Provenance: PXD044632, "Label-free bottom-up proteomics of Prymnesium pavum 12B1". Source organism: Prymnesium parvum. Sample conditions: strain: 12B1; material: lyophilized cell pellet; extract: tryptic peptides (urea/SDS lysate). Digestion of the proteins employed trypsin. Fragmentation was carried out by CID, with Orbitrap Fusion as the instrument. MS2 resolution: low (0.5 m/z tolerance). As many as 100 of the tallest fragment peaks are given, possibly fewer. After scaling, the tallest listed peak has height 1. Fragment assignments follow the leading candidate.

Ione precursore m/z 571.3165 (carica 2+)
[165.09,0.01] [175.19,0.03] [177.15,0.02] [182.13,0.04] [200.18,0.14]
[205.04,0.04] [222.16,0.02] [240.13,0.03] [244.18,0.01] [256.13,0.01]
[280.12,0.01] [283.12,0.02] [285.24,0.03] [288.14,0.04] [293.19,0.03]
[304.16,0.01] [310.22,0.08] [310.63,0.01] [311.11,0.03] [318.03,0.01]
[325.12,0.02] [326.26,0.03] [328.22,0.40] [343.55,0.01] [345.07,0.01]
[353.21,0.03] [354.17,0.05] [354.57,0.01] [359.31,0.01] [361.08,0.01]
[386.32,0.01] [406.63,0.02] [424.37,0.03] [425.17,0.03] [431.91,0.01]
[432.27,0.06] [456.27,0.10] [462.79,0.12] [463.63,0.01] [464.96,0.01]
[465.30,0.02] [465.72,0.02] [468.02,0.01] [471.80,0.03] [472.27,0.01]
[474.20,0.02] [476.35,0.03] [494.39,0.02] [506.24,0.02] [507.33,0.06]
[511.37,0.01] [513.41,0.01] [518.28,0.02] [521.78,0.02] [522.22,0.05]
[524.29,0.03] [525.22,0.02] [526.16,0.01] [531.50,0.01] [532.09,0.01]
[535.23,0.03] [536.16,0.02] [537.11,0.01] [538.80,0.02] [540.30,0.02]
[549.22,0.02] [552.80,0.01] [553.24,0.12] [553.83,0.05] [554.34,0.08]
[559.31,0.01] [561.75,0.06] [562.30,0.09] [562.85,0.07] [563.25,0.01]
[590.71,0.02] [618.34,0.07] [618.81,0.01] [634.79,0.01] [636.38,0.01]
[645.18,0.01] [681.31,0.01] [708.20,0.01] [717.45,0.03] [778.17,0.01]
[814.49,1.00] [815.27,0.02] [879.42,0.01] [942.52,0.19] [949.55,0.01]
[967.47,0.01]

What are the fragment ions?
175.19 = y1 | 182.13 = b2-H2O | 200.18 = b2 | 310.22 = b3-H2O | 328.22 = b3 | 432.27 = y3 | 462.79 = y8-H2O++ | 471.80 = y8++ | 507.33 = b5-NH3 | 524.29 = b5 | 562.30 = p-H2O++ | 618.34 = y5 | 717.45 = y6 | 814.49 = y7 | 942.52 = y8

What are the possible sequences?
AKQPVSVQER 99%

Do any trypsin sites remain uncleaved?
Uncut after K2; total 1.

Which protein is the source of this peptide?
O-methyltransferase domain-containing protein (AB1Y20_013138, A0AB34IM92), residues 247 to 256.

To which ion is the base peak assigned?
m/z 814.49 is identified as y7, representing the last 7 residues (PVSVQER), charge 1+.